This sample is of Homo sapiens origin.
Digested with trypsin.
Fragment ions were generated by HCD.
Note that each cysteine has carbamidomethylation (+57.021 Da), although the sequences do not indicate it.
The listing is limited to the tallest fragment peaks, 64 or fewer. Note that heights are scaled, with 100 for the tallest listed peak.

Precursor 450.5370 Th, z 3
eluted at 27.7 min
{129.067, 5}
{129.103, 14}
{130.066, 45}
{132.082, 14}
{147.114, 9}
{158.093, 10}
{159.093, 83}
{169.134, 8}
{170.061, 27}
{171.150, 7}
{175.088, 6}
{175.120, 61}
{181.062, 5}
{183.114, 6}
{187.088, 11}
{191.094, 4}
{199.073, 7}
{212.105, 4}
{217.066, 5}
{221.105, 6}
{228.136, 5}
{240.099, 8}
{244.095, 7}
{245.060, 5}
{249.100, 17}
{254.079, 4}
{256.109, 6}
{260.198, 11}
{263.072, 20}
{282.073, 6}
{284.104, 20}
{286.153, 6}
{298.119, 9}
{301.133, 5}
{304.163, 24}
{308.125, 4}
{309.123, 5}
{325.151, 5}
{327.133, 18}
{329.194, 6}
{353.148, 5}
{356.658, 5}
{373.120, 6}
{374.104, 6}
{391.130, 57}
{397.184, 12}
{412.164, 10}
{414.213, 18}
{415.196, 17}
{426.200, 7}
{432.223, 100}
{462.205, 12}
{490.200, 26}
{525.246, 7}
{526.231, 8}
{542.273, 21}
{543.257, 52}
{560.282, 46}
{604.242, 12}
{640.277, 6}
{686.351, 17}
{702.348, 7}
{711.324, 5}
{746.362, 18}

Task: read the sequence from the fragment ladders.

The precursor, m/z 450.5370 with charge state 3+, has neutral mass 1348.589 Da.

y series, reading in from the C-terminus, initial value water plus a proton (19.018):
y1 175.120: +156.102 = R
y2 304.163: +129.043 = E
y3 432.223: +128.060 = Q
y4 560.282: +128.059 = Q
y5 746.362: +186.080 = W
Subtracting the last y ion from MH+: 603.23 = an unresolved gap

In the b series, reading runs from the N-terminus and begins at a proton (1.007):
b2 263.072: +262.065 = possibly D + M(+15.99), or M + M (order not shown)
b3 391.130: +128.058 = Q
b4 490.200: +99.070 = V
b5 604.242: +114.042 = N

So far the sequence reads <262.065>QVNWQQER, with masses in place of the unread parts.

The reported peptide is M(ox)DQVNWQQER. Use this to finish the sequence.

Gap 262.065 -> M(ox)D (262.062)
Calculated mass 1348.583 Da; observed 1348.589 Da.

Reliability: 99%
Fragment ions: y1-NH3 (158.093) | imm. W (159.093) | y1 (175.120) | b2-CH4SO (199.073) | QV internal (228.136) | DQ internal (244.095) | b2-H2O (245.060) | b2 (263.072) | y2-H2O (286.153) | NW internal (301.133) | y2 (304.163) | b3-CH4SO (327.133) | b3-H2O (373.120) | b3-NH3 (374.104) | b3 (391.130) | y3-H2O (414.213) | y3-NH3 (415.196) | b4-CH4SO (426.200) | y3 (432.223) | a4 (462.205) | b4 (490.200) | y4-H2O (542.273) | y4-NH3 (543.257) | y4 (560.282) | b5 (604.242) | y5 (746.362)